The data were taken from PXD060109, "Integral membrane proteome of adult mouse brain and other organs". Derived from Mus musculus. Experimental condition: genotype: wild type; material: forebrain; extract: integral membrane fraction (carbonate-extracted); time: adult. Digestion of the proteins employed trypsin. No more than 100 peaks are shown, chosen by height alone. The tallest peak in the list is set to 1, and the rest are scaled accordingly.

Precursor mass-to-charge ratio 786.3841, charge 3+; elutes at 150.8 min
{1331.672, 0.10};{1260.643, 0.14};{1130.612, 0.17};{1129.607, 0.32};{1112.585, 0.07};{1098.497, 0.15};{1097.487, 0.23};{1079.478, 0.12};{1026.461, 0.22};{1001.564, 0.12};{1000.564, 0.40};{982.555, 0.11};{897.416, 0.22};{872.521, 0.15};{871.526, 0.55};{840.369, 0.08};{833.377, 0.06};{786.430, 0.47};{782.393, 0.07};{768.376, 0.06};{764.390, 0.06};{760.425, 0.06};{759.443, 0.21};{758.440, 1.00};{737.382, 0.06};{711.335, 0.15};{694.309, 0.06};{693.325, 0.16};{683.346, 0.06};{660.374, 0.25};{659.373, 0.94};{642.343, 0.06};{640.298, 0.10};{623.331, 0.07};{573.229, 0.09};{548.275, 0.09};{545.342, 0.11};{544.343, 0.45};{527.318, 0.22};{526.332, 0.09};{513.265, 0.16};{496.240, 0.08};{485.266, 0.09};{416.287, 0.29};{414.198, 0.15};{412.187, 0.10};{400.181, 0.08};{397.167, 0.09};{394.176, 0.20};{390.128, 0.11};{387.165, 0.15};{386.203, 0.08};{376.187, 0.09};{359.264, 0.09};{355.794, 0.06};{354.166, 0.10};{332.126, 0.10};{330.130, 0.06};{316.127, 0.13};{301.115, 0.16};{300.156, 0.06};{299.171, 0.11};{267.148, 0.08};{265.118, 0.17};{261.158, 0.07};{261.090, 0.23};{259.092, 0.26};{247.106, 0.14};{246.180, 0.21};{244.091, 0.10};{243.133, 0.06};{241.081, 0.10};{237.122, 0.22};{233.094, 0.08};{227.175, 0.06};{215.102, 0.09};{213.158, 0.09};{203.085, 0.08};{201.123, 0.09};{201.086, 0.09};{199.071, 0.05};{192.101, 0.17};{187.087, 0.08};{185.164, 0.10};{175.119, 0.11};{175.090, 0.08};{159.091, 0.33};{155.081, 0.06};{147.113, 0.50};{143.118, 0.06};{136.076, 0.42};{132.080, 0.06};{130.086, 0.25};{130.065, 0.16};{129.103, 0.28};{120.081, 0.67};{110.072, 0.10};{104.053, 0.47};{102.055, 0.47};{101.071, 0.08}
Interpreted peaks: {"101.071": "imm Q", "102.055": "imm E", "104.053": "imm M", "120.081": "imm F", "129.103": "y1-H2O", "130.086": "y1-NH3", "136.076": "imm Y", "147.113": "y1", "159.091": "imm W", "175.090": "int(AM-CO)", "185.164": "int(LV-CO)", "201.086": "int(EA)", "203.085": "int(AM)", "213.158": "int(LV)", "215.102": "int(VD)", "233.094": "int(ME-CO)", "237.122": "a2", "241.081": "int(EE-H2O)", "243.133": "int(EL)", "244.091": "int(DQ)", "246.180": "y2", "247.106": "b2-H2O", "259.092": "int(EE)", "261.090": "int(ME)", "261.158": "int(FL)", "265.118": "b2", "299.171": "int(QGL)", "300.156": "int(LDA)", "301.115": "int(DQG)", "316.127": "int(WE)", "332.126": "int(EAM)", "359.264": "y3", "376.187": "int(FLD)", "387.165": "int(AWE)", "394.176": "b3-H2O", "400.181": "int(VDQG)", "412.187": "b3", "414.198": "int(DQGL)", "416.287": "y4", "527.318": "y5-NH3", "544.343": "y5", "545.342": "y5 13C", "640.298": "b5", "642.343": "y6-NH3", "659.373": "y6", "660.374": "y6 13C", "693.325": "b6-H2O", "711.335": "b6", "758.440": "y7", "759.443": "y7 13C", "871.526": "y8", "897.416": "b7", "982.555": "y9-H2O", "1000.564": "y9", "1001.564": "y9 13C", "1026.461": "b8", "1079.478": "b9-H2O", "1097.487": "b9", "1098.497": "b9 13C", "1112.585": "y10-NH3", "1129.607": "y10", "1130.612": "y10 13C", "1260.643": "y11", "1331.672": "y12"}
Leading candidate: YTFLDAWEAMEELVDQGLVK
Assignment confidence: 0.99
Lower-ranked matches: n/a
Modifications: none
Chemical formula: C108H161N23O34S
Monoisotopic mass: 2356.1297 Da
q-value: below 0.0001
From protein: aldose reductase (Akr1b10, Q8BIV6)
Protein positions: 136-155
Taxon: Mus musculus
Observed mass: 2356.130 Da
Order not fixed by the main ion series: Y1-T2, L4-D5